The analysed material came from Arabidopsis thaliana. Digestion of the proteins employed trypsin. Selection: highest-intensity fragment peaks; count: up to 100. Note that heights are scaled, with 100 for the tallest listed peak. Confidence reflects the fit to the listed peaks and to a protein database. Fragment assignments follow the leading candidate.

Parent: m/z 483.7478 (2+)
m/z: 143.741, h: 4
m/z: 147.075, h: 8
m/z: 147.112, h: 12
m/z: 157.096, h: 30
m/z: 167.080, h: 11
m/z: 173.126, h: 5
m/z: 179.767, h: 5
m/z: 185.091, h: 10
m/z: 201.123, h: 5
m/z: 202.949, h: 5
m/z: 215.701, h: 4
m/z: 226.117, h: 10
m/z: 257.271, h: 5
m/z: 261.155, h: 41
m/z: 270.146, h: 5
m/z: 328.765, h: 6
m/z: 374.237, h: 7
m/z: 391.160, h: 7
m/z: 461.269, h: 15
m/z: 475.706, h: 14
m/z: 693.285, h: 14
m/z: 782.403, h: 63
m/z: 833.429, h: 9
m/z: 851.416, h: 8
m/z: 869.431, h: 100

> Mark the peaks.
147.112 -> y1; 157.096 -> a2; 167.080 -> b2-H2O; 173.126 -> SI-CO internal; 185.091 -> b2; 201.123 -> SI internal; 261.155 -> y2; 374.237 -> y3; 461.269 -> y4; 782.403 -> y7; 851.416 -> y8-H2O; 869.431 -> y8

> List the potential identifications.
PSSSFSINK, probability 0.99